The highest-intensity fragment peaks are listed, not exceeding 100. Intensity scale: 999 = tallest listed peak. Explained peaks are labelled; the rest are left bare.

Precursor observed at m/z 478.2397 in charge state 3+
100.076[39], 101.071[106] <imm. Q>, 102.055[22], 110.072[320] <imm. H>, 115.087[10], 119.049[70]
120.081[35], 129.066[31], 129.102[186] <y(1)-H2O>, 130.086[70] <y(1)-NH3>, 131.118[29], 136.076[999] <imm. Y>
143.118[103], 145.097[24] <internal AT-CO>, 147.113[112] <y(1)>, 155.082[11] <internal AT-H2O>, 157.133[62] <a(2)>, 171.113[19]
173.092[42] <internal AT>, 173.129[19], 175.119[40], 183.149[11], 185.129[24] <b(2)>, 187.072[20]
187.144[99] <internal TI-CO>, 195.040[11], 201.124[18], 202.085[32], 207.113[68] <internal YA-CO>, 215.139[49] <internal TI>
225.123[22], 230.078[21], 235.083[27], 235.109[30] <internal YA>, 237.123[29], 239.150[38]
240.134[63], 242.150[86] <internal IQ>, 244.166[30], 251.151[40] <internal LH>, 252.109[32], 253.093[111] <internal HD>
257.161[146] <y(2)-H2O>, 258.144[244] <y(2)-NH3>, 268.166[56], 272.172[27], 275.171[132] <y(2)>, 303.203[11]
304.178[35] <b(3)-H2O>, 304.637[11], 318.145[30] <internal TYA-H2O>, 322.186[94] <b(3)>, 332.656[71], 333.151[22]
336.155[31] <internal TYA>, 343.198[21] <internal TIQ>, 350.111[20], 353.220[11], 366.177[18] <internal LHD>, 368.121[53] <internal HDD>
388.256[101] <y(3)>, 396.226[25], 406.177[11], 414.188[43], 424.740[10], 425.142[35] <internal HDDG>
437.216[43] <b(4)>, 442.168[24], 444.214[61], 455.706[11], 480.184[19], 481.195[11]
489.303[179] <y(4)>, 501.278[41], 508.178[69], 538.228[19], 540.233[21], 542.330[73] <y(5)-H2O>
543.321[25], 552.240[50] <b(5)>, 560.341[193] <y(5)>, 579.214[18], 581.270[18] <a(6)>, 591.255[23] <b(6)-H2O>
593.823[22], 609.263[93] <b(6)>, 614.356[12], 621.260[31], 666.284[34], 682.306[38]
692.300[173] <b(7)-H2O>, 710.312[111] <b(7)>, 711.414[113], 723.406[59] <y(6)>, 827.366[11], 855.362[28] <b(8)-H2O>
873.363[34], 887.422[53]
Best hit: ALHDDGTYATIQK
Conf.: 99%
PTMs: none | Molecular formula: C62H97N17O22 | Theoretical neutral mass: 1431.6994 Da | Backbone bonds with an ion: 11 of 12 | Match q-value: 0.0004 | Precursor neutral mass: 1431.697 Da

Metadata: Digest: trypsin. Setup: Q Exactive HF, HCD.